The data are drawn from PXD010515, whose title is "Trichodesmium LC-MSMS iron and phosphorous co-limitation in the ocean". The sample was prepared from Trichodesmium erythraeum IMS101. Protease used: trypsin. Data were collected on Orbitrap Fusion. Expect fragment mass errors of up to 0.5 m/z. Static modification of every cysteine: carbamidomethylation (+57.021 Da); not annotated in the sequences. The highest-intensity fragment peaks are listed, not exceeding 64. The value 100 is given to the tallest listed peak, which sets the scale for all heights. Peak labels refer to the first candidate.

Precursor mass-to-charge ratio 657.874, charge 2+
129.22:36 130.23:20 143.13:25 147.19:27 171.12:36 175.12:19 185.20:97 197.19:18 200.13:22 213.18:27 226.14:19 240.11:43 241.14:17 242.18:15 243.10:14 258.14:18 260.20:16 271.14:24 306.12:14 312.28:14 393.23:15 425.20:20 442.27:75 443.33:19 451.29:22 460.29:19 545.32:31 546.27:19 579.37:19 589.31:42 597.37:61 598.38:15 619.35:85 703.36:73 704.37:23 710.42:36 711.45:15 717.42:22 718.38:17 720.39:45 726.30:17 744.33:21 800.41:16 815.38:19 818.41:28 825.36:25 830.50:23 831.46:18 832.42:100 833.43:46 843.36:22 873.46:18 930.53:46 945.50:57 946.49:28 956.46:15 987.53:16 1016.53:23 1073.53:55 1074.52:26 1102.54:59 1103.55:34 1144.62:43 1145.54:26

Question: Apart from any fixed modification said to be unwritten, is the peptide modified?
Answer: No, none.

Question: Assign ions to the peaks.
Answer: 147.19: y1, 260.20: y2, 460.29: y4, 597.37: y5, 710.42: y6, 873.46: y7, 987.53: y8, 1102.54: y9, 213.18: b2, 442.27: b4, 956.46: b8, 579.37: y5-H2O, 425.20: b4-NH3, 185.20: a2, 598.38: y5 13C, 711.45: y6 13C, 1103.55: y9 13C

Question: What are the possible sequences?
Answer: LVDNYIHTVLK [99%]

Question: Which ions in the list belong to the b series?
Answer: b2, b4 and b8.

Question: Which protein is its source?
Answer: Gas vesicle protein GvpN (Tery_2334, Q112L9), residues 86 to 96; number of other genes with the same peptide: 1.